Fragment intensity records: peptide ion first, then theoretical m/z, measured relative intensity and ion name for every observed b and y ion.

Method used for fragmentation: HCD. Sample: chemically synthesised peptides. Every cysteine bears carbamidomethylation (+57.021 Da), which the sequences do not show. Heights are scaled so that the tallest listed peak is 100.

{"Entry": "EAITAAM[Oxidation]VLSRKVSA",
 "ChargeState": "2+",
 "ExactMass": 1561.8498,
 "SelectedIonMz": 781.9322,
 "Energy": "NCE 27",
 "peaks": {"201.087": [23.8, "b2"], "314.171": [14.3, "b3"], "415.219": [4.8, "b4"], "557.293": [4.8, "b6"], "574.826": [4.8, "y11^2"], "625.350": [28.6, "y12^2"], "644.358": [19.0, "b12^2"], "647.383": [14.3, "y6"], "681.892": [14.3, "y13^2"], "693.892": [100.0, "b13^2"], "717.411": [4.8, "y14^2"], "737.408": [23.8, "b14^2"], "760.468": [14.3, "y7"], "803.397": [4.8, "b8"], "859.536": [14.3, "y8"], "1006.571": [9.5, "y9"], "1077.609": [19.0, "y10"], "1148.646": [9.5, "y11"], "1159.614": [4.8, "b11"], "1249.693": [14.3, "y12"]}}

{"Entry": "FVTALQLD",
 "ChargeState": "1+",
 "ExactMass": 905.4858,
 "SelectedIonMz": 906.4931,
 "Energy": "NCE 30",
 "peaks": {"134.045": [22.2, "y1"], "247.144": [63.5, "b2"], "348.192": [71.4, "b3"], "375.187": [25.4, "y3"], "419.229": [100.0, "b4"], "532.313": [79.3, "b5"], "660.372": [46.0, "b6"]}}

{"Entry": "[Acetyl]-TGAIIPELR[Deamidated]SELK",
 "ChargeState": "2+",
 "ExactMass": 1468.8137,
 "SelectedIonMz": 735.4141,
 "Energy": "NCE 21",
 "peaks": {"272.124": [20.0, "b3"], "385.208": [71.0, "b4"], "476.271": [1.0, "y4"], "486.772": [7.0, "y8^2"], "498.292": [40.0, "b5"], "543.314": [6.0, "y9^2"], "972.536": [100.0, "y8"], "1085.620": [23.0, "y9"], "1198.704": [6.0, "y10"]}}

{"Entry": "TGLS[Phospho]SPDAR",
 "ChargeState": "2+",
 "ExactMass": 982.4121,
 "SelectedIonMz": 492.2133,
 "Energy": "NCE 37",
 "peaks": {"159.076": [18.0, "b2"], "175.119": [11.0, "y1"], "229.622": [10.0, "y4^2"], "246.156": [100.0, "y2"], "272.160": [2.0, "b3"], "361.183": [5.0, "y3"], "458.236": [40.0, "y4"], "545.268": [22.0, "y5"], "712.266": [5.0, "y6"]}}

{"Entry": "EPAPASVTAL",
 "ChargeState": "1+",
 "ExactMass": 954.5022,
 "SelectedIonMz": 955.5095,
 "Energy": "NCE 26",
 "peaks": {"227.103": [1.2, "b2"], "298.140": [4.9, "b3"], "304.187": [3.7, "y3"], "395.193": [3.7, "b4"], "403.255": [2.5, "y4"], "466.230": [16.1, "b5"], "490.287": [4.9, "y5"], "553.262": [12.3, "b6"], "652.330": [45.7, "b7"], "658.377": [100.0, "y7"], "729.414": [14.8, "y8"], "753.378": [21.0, "b8"], "824.415": [34.6, "b9"], "826.467": [4.9, "y9"]}}

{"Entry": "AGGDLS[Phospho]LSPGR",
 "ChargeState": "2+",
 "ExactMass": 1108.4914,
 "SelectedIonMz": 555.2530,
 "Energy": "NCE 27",
 "peaks": {"129.066": [17.0, "b2"], "175.119": [10.0, "y1"], "186.087": [11.0, "b3"], "232.140": [7.0, "y2"], "301.114": [46.0, "b4"], "329.193": [98.0, "y3"], "405.199": [7.0, "y7^2"], "414.198": [16.0, "b5"], "416.225": [100.0, "y4"], "491.224": [8.0, "y9^2"], "519.734": [7.0, "y10^2"], "529.309": [40.0, "y5"], "696.308": [63.0, "y6"], "809.392": [13.0, "y7"], "924.419": [3.0, "y8"], "981.440": [10.0, "y9"], "1038.462": [4.0, "y10"]}}

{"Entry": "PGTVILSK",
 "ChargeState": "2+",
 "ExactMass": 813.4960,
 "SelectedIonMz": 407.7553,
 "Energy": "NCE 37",
 "peaks": {"147.113": [50.0, "y1"], "155.081": [46.0, "b2"], "234.145": [100.0, "y2"], "256.129": [52.0, "b3"], "347.229": [55.0, "y3"], "355.198": [57.0, "b4"], "460.313": [23.0, "y4"], "468.282": [16.0, "b5"], "559.381": [6.0, "y5"], "660.429": [4.0, "y6"], "717.451": [16.0, "y7"]}}

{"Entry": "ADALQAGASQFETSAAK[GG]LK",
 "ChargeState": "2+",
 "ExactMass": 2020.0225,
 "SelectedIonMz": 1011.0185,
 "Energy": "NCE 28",
 "peaks": {"187.071": [6.0, "b2"], "258.108": [77.0, "b3"], "260.197": [22.0, "y2"], "371.193": [42.0, "b4"], "499.251": [41.0, "b5"], "502.335": [28.0, "y3"], "570.288": [41.0, "b6"], "573.372": [25.0, "y4"], "627.310": [16.0, "b7"], "644.409": [15.0, "y5"], "698.347": [28.0, "b8"], "731.441": [25.0, "y6"], "761.897": [11.0, "y14^2"], "785.379": [9.0, "b9"], "825.926": [18.0, "y15^2"], "832.489": [29.0, "y7"], "882.468": [9.0, "y16^2"], "913.437": [8.0, "b10"], "917.987": [5.0, "y17^2"], "961.531": [35.0, "y8"], "1060.506": [7.0, "b11"], "1108.600": [58.0, "y9"], "1189.548": [4.0, "b12"], "1236.658": [32.0, "y10"], "1323.690": [88.0, "y11"], "1394.727": [29.0, "y12"], "1451.749": [100.0, "y13"], "1522.786": [78.0, "y14"], "1650.845": [17.0, "y15"]}}

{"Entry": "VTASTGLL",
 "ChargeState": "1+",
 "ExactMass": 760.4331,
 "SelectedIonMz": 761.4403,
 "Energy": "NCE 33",
 "peaks": {"132.102": [10.5, "y1"], "201.123": [73.7, "b2"], "245.186": [35.5, "y2"], "272.160": [100.0, "b3"], "302.207": [26.3, "y3"], "359.193": [76.3, "b4"], "403.255": [26.3, "y4"], "490.287": [21.1, "y5"], "517.262": [46.0, "b6"], "561.324": [14.5, "y6"], "630.346": [23.7, "b7"]}}

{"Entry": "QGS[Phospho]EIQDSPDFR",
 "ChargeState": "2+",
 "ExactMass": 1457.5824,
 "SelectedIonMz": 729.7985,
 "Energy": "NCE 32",
 "peaks": {"175.119": [10.0, "y1"], "186.087": [7.0, "b2"], "322.187": [100.0, "y2"], "353.086": [4.0, "b3"], "437.214": [5.0, "y3"], "482.128": [4.0, "b4"], "534.267": [36.0, "y4"], "621.299": [75.0, "y5"], "736.326": [69.0, "y6"], "864.385": [94.0, "y7"], "977.469": [31.0, "y8"], "1106.511": [9.0, "y9"]}}

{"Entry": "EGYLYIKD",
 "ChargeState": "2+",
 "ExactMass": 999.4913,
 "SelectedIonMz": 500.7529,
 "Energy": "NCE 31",
 "peaks": {"134.045": [6.0, "y1"], "187.071": [9.0, "b2"], "262.140": [100.0, "y2"], "326.189": [5.0, "y5^2"], "350.135": [11.0, "b3"], "375.224": [47.0, "y3"], "407.721": [3.0, "y6^2"], "463.219": [2.0, "b4"], "538.287": [80.0, "y4"], "626.282": [1.0, "b5"], "651.371": [28.0, "y5"], "814.435": [6.0, "y6"], "871.456": [5.0, "y7"]}}

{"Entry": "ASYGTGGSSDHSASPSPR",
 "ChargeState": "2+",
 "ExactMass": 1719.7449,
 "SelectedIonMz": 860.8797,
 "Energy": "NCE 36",
 "peaks": {"175.119": [20.0, "y1"], "272.172": [23.0, "y2"], "456.257": [70.0, "y4"], "543.289": [48.0, "y5"], "614.326": [29.0, "y6"], "621.279": [35.0, "y13^2"], "671.803": [25.0, "y14^2"], "700.313": [24.0, "y15^2"], "701.358": [75.0, "y7"], "781.845": [28.0, "y16^2"], "838.417": [85.0, "y8"], "953.444": [21.0, "y9"], "1040.476": [25.0, "y10"], "1127.508": [32.0, "y11"], "1184.529": [38.0, "y12"], "1241.551": [100.0, "y13"], "1399.620": [51.0, "y15"]}}

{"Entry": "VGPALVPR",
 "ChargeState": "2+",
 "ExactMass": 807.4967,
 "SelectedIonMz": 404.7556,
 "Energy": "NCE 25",
 "peaks": {"157.097": [3.0, "b2"], "254.150": [2.0, "b3"], "272.172": [6.0, "y2"], "325.187": [3.0, "b4"], "326.711": [100.0, "y6^2"], "355.221": [17.0, "y7^2"], "371.240": [15.0, "y3"], "438.271": [3.0, "b5"], "484.324": [26.0, "y4"], "555.361": [20.0, "y5"], "652.414": [9.0, "y6"], "709.436": [13.0, "y7"]}}